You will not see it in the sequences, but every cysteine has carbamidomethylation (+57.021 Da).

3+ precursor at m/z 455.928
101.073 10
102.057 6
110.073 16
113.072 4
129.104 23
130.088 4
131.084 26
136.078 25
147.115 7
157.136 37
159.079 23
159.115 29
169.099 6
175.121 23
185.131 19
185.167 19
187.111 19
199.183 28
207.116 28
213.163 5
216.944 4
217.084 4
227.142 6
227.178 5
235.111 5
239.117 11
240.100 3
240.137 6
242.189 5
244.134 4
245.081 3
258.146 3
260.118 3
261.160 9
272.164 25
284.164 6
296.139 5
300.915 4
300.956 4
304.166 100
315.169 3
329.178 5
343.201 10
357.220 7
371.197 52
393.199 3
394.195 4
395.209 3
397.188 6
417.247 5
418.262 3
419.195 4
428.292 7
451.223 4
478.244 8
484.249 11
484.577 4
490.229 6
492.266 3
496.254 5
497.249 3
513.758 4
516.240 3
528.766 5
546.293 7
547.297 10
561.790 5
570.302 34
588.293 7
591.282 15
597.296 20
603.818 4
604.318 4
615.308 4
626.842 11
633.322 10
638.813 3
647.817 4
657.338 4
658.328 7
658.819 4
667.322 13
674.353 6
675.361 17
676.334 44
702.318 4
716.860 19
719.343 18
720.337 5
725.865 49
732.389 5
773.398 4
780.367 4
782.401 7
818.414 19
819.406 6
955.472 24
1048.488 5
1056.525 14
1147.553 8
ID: LIIDREHEVNK, probable
Modified residues: none
Matched intensity: 16%
Protein: DNA topoisomerase 1 (topA, A0A1D2KVS2)
Precursor neutral mass: 1364.762 Da
Order not fixed by the main ion series: D4-V9
Explained peaks: 147.115 y1 +K, 261.160 y2 +N, 131.084 y2 2+, 513.758 y8 2+, 570.302 y9 2+ +I, 626.842 y10 2+ +I, 227.178 b2 +LI, 129.104 y1-H2O, 130.088 y1-NH3, 244.134 y2-NH3, 343.201 y3-NH3, 561.790 y9-NH3 2+, 199.183 a2, 102.057 imm E, 110.073 imm H
Apparently also in the isolation window: VSAIVGTHTHVQTADER, 4+, precursor 455.99. Ions: 175.121 y1, 187.111 b2, 258.146 b3, 304.166 y2, 419.195 y3, 490.229 y4, 591.282 y5, 719.343 y6, 818.414 y7, 955.472 y8, 1056.525 y9

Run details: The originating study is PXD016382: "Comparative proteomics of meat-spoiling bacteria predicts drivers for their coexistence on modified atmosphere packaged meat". The sample: material: bacterial cells; medium: meat simulation medium; time: exponential growth phase. Peptides were generated by digestion with trypsin. The peptide ions were fragmented by HCD; the mass spectrometer was Q Exactive HF-X.